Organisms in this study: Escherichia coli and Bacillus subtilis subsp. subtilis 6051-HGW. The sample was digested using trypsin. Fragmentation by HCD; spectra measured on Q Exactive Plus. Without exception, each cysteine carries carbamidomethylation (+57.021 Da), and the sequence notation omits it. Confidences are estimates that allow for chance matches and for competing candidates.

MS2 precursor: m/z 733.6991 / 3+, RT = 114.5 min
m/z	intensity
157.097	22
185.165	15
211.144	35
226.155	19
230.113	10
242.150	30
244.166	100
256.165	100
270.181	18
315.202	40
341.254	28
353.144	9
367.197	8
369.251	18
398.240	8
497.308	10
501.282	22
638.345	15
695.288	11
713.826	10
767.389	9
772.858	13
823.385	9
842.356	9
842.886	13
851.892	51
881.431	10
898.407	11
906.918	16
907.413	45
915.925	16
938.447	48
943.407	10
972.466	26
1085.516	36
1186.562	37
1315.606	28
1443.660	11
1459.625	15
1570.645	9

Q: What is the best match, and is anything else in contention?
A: VGVLQGTTQETFGNEHWAPK [0.99]

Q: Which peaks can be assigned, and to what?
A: {"244.166": "y2", "315.202": "y3", "501.282": "y4", "638.345": "y5", "767.389": "y6", "881.431": "y7", "938.447": "y8", "1085.516": "y9", "1186.562": "y10", "1315.606": "y11", "1443.660": "y12", "772.858": "y13++", "823.385": "y14++", "851.892": "y15++", "915.925": "y16++", "972.466": "y17++", "157.097": "b2", "256.165": "b3", "369.251": "b4", "497.308": "b5", "226.155": "y2-H2O", "713.826": "y12-NH3++", "842.886": "y15-H2O++", "906.918": "y16-H2O++", "907.413": "y16-NH3++", "341.254": "a4", "230.113": "internal TQ", "242.150": "internal LQ", "270.181": "internal GVL", "398.240": "internal GVLQ"}